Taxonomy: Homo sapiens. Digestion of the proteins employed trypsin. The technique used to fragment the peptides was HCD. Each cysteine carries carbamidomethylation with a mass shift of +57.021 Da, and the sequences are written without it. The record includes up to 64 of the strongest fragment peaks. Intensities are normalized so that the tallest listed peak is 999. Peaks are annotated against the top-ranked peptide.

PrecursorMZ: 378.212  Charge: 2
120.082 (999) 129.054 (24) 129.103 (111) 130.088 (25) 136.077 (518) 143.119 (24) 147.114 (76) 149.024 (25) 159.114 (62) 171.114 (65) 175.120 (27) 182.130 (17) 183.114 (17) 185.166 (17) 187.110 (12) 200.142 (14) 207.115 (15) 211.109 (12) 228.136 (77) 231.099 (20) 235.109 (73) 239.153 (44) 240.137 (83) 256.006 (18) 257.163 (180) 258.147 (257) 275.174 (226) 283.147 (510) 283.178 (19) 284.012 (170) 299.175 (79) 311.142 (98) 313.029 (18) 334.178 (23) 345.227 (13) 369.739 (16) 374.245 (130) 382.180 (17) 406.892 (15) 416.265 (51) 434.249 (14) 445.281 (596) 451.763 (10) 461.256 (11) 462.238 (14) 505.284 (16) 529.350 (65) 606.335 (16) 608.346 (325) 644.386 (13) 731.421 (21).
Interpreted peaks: 147.11 -> y1; 275.17 -> y2; 374.25 -> y3; 445.28 -> y4; 608.35 -> y5; 311.14 -> b2; 382.18 -> b3; 129.10 -> y1-H2O; 130.09 -> y1-NH3; 257.16 -> y2-H2O; 258.15 -> y2-NH3; 283.15 -> a2; 143.12 -> internal AV-CO; 171.11 -> internal AV; 200.14 -> internal VQ-CO; 207.12 -> internal YA-CO; 228.14 -> internal VQ; 235.11 -> internal YA; 299.18 -> internal AVQ; 334.18 -> internal YAV; 462.24 -> internal YAVQ; 120.08 -> imm(F); 136.08 -> imm(Y)
Call: FYAVQK
Probability correct: 0.98
Other possibilities: nothing close
Bonds covered: 5 of 5
Protein's organism: Homo sapiens
Residues the ladder does not order: none